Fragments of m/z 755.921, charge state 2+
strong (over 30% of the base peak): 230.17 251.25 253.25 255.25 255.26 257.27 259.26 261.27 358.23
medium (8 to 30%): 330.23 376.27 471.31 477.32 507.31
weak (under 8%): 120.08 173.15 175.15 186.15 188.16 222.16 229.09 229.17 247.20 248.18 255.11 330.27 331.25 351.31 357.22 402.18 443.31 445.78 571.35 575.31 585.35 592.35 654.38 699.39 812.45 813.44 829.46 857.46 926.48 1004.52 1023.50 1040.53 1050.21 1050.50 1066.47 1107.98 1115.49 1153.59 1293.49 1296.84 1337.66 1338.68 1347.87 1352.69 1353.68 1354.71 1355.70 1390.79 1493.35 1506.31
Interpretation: [TMT6plex]-QINNGTFMK[TMT6plex]
Estimated confidence: 99%
Theoretical neutral mass: 1509.8379 Da
Backbone bonds with an ion: 7 of 8
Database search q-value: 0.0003
Protein's organism: Mytilus galloprovincialis
Precursor neutral mass: 1509.827 Da
Interpreted peaks: {"Imm-F": 120.08, "intact tag": 230.17, "a1": 330.23, "b1": 358.23, "y1": 376.27, "a2": 443.31, "b2": 471.31, "y2": 507.31, "b3": 585.35, "y3": 654.38, "b4": 699.39, "y5": 812.45, "a6": 829.46, "b6": 857.46, "y6": 926.48, "b7": 1004.52, "y7-NH3": 1023.50, "y7": 1040.53}

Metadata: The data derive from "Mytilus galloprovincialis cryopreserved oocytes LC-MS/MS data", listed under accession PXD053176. Source organism: Mytilus galloprovincialis. The sample: material: oocytes; multiplexed conditions: seawater control, DMSO 1.5 M, ethylene glycol 1.5 M, each cryoprotectant with flash freezing or monitored slow freezing; fraction: 7. The protein sample was treated with trypsin for digestion. Instrument for these spectra: LTQ Orbitrap Elite.